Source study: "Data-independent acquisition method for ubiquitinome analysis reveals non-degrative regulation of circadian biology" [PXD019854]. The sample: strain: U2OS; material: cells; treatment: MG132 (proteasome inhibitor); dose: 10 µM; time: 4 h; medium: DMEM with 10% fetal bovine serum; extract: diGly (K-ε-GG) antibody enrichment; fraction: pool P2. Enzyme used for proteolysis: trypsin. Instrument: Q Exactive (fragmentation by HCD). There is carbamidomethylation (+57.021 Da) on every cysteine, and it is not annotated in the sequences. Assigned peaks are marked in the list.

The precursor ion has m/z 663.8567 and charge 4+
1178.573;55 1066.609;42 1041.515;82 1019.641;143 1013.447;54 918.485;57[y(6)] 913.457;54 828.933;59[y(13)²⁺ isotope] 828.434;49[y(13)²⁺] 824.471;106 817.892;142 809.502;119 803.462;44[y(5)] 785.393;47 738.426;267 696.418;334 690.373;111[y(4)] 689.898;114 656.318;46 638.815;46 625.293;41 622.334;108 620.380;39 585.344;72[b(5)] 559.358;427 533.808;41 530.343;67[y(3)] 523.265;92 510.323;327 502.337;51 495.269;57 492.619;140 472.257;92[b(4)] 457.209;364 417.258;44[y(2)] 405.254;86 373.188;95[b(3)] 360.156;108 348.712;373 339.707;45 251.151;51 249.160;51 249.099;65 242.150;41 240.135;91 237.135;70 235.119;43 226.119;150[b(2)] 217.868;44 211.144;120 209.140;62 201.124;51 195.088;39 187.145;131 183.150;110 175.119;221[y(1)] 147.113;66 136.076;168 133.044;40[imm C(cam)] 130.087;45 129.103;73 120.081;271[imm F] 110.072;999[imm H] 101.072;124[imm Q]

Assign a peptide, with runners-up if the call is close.
PQFVLAQNVGTTHDLLDICLK[GG]R
Probability correct: 0.99

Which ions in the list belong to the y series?
y1, y2, y3, y4, y5, y6 and y13.

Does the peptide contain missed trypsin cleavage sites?
It has none.